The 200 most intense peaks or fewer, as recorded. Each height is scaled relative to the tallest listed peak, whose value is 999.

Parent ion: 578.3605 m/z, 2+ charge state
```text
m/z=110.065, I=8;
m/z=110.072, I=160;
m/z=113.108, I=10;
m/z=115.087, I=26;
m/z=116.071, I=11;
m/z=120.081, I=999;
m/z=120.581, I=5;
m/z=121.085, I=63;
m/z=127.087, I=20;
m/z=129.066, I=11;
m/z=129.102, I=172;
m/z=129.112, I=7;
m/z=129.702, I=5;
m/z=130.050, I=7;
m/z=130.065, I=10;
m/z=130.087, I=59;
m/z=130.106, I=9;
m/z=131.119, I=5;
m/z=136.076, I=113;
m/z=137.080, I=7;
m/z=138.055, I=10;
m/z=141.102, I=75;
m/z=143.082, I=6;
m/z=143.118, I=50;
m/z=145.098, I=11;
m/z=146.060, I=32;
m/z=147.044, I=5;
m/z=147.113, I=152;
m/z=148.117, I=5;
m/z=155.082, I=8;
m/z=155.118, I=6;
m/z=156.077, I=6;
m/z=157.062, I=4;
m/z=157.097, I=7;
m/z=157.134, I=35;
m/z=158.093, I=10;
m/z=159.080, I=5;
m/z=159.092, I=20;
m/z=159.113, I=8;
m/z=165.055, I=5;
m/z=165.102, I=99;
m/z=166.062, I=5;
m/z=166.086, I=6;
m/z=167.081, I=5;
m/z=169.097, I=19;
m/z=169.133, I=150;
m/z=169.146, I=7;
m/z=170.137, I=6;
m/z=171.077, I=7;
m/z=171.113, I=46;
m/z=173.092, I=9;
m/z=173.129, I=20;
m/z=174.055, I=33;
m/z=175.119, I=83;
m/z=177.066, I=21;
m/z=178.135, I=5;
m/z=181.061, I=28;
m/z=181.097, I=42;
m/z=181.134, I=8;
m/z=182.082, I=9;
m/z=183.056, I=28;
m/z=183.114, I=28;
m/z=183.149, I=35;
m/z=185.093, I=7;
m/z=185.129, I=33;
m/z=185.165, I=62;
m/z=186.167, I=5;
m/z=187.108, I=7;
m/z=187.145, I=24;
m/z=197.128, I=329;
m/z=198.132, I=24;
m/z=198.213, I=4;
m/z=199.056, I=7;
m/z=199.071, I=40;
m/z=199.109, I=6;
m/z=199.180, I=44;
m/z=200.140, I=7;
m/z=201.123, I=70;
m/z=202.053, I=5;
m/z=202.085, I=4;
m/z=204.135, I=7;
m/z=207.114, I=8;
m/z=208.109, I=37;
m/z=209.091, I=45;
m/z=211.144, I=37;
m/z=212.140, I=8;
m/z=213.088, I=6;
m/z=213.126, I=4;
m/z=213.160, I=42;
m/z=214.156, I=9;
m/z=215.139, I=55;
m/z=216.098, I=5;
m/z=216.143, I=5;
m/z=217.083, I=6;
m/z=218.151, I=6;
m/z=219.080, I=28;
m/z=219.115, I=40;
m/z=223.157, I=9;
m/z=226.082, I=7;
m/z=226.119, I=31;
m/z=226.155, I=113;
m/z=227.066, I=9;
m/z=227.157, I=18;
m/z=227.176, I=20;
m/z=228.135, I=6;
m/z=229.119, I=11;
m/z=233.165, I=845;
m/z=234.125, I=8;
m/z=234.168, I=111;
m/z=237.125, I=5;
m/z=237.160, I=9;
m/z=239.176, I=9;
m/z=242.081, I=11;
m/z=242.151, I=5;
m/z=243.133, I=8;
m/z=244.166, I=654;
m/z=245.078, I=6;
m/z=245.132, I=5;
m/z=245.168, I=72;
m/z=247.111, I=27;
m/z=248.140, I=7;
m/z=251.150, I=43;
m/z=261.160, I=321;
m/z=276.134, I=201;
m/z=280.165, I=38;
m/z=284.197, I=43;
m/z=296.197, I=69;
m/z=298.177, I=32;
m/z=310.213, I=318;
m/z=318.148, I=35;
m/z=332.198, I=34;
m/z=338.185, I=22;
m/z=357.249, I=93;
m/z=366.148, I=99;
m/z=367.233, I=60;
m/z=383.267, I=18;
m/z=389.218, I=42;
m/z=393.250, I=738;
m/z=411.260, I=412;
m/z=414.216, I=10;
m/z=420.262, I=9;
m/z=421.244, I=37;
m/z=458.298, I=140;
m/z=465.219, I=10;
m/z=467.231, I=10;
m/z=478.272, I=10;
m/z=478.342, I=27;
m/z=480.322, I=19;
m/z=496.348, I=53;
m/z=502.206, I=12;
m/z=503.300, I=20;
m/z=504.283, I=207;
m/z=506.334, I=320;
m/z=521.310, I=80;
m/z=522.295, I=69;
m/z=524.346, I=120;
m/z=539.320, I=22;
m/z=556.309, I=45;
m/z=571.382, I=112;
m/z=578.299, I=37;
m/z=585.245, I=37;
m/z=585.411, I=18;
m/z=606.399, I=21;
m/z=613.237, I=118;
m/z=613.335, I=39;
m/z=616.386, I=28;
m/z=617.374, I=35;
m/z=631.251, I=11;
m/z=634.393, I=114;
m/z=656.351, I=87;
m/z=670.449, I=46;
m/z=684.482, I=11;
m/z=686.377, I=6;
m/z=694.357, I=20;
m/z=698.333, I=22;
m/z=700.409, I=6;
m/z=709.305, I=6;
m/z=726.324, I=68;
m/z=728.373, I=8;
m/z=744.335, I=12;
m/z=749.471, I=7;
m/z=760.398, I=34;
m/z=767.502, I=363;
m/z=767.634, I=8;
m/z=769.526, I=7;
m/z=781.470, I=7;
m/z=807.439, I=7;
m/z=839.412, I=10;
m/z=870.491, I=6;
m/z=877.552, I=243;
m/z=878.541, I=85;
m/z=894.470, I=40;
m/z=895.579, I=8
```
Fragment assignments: y1 (147.11), y2 (244.17), y3 (357.25), y4 (458.30), y5 (571.38), y6 (670.45), y7 (767.50), b2 (261.16), b3 (389.22), y1-H2O (129.10), y1-NH3 (130.09), y2-H2O (226.16), y8-H2O (877.55), y8-NH3 (878.54), a2 (233.17), int. PVI (310.21), int. PVIT (411.26), int. PVITI (524.35), imm(F) (120.08), imm(F) isotope (121.09), y1 isotope (148.12), y2-H2O isotope (227.16), a2 isotope (234.17), y2 isotope (245.17)
Best candidate: LFQPVITIPK - near certain
Mods: none
Theoretical neutral mass: 1154.7063 Da
Intensity explained: 49%
Backbone bonds with an ion: 8 of 9
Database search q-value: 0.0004

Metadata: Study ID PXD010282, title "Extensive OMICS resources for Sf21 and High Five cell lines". The study's record names Spodoptera frugiperda and Trichoplusia ni. The sample: strain: Sf21; material: cells; extract: tryptic peptides, high pH reversed-phase prefractionated; method: MaxQuant Andromeda peak list, HCD FTMS. Protein digestion was performed with trypsin. Fragments with a clear isotope pattern were recalculated as singly charged ions.